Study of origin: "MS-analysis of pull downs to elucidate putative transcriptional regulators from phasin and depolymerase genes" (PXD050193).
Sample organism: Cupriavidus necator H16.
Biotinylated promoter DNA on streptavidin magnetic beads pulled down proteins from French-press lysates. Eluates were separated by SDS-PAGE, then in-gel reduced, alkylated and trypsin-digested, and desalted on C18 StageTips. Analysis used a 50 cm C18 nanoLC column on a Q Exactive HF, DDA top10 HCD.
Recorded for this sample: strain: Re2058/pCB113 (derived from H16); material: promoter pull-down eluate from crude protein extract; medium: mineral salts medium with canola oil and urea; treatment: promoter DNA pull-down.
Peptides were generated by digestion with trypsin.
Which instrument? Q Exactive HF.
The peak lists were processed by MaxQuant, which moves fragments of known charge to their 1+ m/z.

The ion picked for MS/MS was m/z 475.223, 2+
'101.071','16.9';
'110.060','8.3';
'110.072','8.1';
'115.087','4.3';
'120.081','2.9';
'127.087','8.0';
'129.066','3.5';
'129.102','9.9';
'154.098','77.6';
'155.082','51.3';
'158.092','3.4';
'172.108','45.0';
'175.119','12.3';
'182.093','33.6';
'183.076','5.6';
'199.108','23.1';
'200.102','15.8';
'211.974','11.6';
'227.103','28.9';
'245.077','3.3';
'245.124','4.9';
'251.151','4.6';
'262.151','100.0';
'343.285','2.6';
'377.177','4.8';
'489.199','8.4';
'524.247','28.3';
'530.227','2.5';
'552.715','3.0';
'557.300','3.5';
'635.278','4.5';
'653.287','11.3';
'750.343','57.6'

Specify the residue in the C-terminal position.
R, that is, arginine.

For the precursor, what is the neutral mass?
It is 948.431 Da, since (m/z − 1.00728) × 2 gives that value.

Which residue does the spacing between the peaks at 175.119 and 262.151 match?
The peaks are 87.032 apart, matching serine (S) with residue mass 87.032.

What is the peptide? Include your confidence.
1. QAPEFDSR: 99%

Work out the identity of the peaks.
y1	175.119
y2	262.151
y3	377.177
y4	524.247
y5	653.287
y6	750.343
b2	200.102
y1-NH3	158.092
y2-NH3	245.124
y5-H2O	635.278
b2-H2O	182.093
b2-NH3	183.076
a1	101.071
a2	172.108
internal-PE-CO	199.108
internal-PE	227.103
internal-PEFD	489.199
imm(F)	120.081

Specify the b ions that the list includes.
b2.

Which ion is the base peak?
m/z 262.151, ion y2, the last 2 residues (SR), charge 1+.